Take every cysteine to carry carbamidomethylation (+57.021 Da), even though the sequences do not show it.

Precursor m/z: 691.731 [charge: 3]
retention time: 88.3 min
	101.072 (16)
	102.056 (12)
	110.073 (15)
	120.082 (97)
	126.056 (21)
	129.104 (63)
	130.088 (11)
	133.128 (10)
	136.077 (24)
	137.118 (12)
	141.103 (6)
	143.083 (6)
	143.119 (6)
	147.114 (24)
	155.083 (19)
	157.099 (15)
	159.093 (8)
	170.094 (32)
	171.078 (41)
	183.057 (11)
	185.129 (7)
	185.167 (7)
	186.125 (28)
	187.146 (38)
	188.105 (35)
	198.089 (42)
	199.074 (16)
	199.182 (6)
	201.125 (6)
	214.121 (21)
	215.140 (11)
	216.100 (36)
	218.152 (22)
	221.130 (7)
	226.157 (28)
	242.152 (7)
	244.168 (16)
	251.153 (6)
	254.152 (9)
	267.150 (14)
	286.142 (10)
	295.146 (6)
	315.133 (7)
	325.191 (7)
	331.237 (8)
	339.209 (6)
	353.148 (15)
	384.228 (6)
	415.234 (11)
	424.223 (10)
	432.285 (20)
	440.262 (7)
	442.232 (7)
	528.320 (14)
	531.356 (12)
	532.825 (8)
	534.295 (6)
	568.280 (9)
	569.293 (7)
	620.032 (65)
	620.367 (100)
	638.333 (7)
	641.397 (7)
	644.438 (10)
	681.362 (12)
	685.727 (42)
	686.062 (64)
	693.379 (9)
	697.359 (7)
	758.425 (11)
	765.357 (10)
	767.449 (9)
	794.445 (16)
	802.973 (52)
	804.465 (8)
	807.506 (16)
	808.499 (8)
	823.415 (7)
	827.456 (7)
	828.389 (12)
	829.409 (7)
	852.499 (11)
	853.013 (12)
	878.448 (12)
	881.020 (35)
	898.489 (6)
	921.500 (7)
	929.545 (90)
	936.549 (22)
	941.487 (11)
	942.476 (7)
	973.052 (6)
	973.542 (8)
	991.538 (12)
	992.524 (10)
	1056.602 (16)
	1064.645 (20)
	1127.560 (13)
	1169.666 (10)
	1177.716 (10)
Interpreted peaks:
y(1): 147.114
y(2): 218.152
y(3): 331.237
y(4): 432.285
y(5): 531.356
y(6): 644.438
y(7): 807.506
y(8): 936.549
y(9): 1064.645
y(9) 2+: 532.825
y(10): 1177.716
y(13) 2+: 767.449
y(14) 2+: 802.973
y(15) 2+: 852.499
y(16) 2+: 881.020
y(17) 2+: 929.545
y(17) 3+: 620.032
y(18) 2+: 973.052
b(2): 216.100
y(1)-H2O: 129.104
y(1)-NH3: 130.088
y(2)-NH3: 201.125
b(2)-H2O: 198.089
b(2)-NH3: 199.074
b(3)-H2O: 295.146
b(4)-NH3: 353.148
b(8)-H2O: 765.357
b(9)-H2O: 878.448
b(10)-H2O: 991.538
b(10)-NH3: 992.524
a(1): 101.072
a(2): 188.105
precursor-H2O 3+: 685.727
precursor-NH3 3+: 686.062
internal-PG: 155.083
internal-GV: 157.099
internal-LA: 185.129
internal-TL-CO: 187.146
internal-TL: 215.140
internal-PGV: 254.152
internal-ANE: 315.133
internal-PGVA: 325.191
internal-LKEY: 534.295
internal-PGVANE: 568.280
immonium E: 102.056
immonium Y: 136.077
y(17) 3+ isotope: 620.367
ID: QSPGVANELLKEYLVTLAK (prob. 0.99)
PTMs: none; Molecular formula: C94H157N23O29; Explained intensity: 61%; Bond coverage: 16 of 18; Protein: NBAS subunit of NRZ tethering complex (NBAS, A2RRP1); Location: 945-963

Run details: Sampled organism(s): Homo sapiens. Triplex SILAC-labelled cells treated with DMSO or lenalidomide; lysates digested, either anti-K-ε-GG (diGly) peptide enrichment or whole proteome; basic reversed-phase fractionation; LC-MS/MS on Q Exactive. Sample conditions: extract: whole proteome; method: triplex SILAC (light/medium/heavy), basic reversed-phase fractionation, Q Exactive; silac mix: light lenalidomide 1 uM, medium lenalidomide 10 uM, heavy DMSO; fraction: 01. The proteins had been digested by trypsin. Fragment ions were generated by HCD.